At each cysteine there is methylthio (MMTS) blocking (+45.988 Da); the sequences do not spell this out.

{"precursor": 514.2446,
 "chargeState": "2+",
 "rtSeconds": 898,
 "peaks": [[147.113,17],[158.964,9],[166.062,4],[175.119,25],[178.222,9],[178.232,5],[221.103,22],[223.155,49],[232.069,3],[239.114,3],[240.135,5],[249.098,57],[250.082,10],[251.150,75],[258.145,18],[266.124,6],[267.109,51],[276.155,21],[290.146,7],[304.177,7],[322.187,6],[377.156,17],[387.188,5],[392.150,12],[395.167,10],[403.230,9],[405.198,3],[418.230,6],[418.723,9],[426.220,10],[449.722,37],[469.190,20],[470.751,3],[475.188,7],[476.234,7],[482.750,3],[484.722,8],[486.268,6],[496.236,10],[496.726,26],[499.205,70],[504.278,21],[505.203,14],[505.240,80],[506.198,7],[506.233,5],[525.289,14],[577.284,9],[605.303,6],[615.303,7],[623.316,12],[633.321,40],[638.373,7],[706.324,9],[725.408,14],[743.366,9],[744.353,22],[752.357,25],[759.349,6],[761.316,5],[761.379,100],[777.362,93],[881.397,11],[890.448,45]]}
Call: EHQETIDR
Confidence: secure, 99%
Mods: none | Monoisotopic mass: 1026.4730 Da | Matched intensity: 41% | Backbone bonds with an ion: 7 of 7 | Protein match: Centromere-associated protein E (Cenpe, Q6RT24) | Organism: Mus musculus | Observed mass: 1026.475 Da | Order not shown by the fragments: none
Peak annotations: 175.12 -> y1, 239.11 -> a2, 249.10 -> b2-H2O, 266.12 -> int. HQ, 267.11 -> b2, 290.15 -> y2, 377.16 -> b3-H2O, 395.17 -> b3, 403.23 -> y3, 449.72 -> y7++, 486.27 -> y4-H2O, 504.28 -> y4, 505.24 -> prec-H2O++, 506.20 -> b4-H2O, 615.30 -> y5-H2O, 633.32 -> y5, 743.37 -> y6-H2O, 744.35 -> y6-NH3, 761.38 -> y6
Probable co-eluting peptide: HLAETAEEK (2+), giving 147.11 -> y1, 251.15 -> b2, 276.16 -> y2, 322.19 -> b3, 405.20 -> y3, 476.23 -> y4, 577.28 -> y5, 623.32 -> b6, 706.32 -> y6, 752.36 -> b7, 777.36 -> y7, 881.40 -> b8, 890.45 -> y8

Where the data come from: Sample species: Mus musculus. Recorded for this sample: strain: TSGFP trophoblast stem cell line; material: trophoblast stem cells; genotype: Tbl1x-3xFlag overexpression; treatment: PD0325901; dose: 3 µM; extract: anti-FLAG co-immunoprecipitation of nuclear extract, on-bead digest; method: Orbitrap Fusion Lumos. The digestion used trypsin. The spectra were recorded with HCD fragmentation.